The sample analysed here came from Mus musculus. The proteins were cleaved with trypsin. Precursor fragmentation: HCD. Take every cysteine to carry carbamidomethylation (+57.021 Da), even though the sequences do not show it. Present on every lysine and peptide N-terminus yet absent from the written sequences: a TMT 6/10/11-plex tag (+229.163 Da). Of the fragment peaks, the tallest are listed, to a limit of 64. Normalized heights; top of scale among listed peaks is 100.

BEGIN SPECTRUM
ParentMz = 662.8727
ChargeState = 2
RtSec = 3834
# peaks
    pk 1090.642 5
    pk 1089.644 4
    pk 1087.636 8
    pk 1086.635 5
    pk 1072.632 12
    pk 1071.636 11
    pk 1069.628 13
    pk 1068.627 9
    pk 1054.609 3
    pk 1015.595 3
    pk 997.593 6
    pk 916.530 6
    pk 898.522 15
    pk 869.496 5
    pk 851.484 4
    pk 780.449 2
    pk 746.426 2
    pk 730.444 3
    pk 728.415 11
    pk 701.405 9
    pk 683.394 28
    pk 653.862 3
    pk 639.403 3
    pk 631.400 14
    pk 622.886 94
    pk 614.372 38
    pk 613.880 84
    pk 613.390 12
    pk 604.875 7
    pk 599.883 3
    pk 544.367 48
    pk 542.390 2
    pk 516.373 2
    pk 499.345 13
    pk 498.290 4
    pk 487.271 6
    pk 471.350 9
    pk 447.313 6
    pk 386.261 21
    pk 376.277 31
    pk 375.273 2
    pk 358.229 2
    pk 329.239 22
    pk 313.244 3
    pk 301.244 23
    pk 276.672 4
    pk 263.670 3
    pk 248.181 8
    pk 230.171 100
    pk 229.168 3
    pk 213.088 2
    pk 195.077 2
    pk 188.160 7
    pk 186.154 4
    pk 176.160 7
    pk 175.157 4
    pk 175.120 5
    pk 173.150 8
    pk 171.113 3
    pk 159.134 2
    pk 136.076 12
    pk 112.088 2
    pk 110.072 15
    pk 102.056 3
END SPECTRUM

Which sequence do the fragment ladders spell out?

Since the precursor at m/z 662.8727 has charge 2+, its neutral mass is 1323.731 Da.

Beginning at water plus a proton (19.018), read the y ions from the C-terminus:
y1 376.277: +357.259 = K(+229.16)
y2 447.313: +71.036 = A
y3 544.367: +97.054 = P
The last y ion falls 780.37 short of MH+, which corresponds to a gap that this step does not resolve

b series, N-terminal end first, starting from the mass of a proton (1.007):
b1 329.239: +328.232 = V with the terminal +229.16
b2 386.261: +57.022 = G
b3 499.345: +113.084 = L/I
b4 614.372: +115.027 = D

The complement of y 544.367 lies 167.01 from b 614.372: S(+79.97)

The spectrum is assigned to VGLDS(ph)PAK, calculated mass 1323.721 Da. The masses do not tell L from I, so that choice is not read from the ladders.

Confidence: 99%
What each peak is:
mz,ion
376.277,y1 +K
447.313,y2 +A
544.367,y3 +P
329.239,b1 +V
386.261,b2 +G
499.345,b3 +L
614.372,b4 +D
613.390,y4-H3PO4
728.415,y5-H3PO4
898.522,y7-H3PO4
683.394,b5-H3PO4
780.449,b6-H3PO4
851.484,b7-H3PO4
301.244,a1
471.350,a3
613.880,precursor-H3PO4++
653.862,precursor-H2O++
171.113,GL internal
230.171,cleaved tag